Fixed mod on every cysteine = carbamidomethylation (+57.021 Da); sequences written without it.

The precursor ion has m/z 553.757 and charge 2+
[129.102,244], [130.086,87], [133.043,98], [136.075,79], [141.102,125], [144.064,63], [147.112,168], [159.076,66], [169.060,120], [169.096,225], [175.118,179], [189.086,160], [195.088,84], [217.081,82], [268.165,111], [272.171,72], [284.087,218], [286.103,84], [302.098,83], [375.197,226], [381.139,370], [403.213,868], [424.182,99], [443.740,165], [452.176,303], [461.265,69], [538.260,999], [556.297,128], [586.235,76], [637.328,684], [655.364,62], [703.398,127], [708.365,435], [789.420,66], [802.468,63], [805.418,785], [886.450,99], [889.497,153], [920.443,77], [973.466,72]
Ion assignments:
mz,ion
175.118,y1 +R
375.197,y3 +AE
538.260,y4 +Y
637.328,y5 +V
708.365,y6 +A
805.418,y7 +P
403.213,y7²⁺
920.443,y8 +D
302.098,b3 +EGD
169.060,b2-H2O
284.087,b3-H2O
381.139,b4-H2O
452.176,b5-H2O
159.076,a2
141.102,internal-PA-CO
169.096,internal-PA
268.165,internal-PAV
136.075,imm. Y
Call: EGDPAVYAER
Reliability: 99%
Modified residues: none | Theoretical neutral mass: 1105.5040 Da | Explained intensity: 72% | Cleavages seen: 7 of 9

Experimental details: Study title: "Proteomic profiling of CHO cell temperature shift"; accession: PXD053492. Biological source: Cricetulus griseus. The sample: strain: CHO-K1 (monoclonal antibody producing); material: cells; medium: SFM-II; treatment: temperature shift to 31 °C. The protein sample was treated with trypsin for digestion. Instrument used: Orbitrap Eclipse. Fragmentation used: HCD.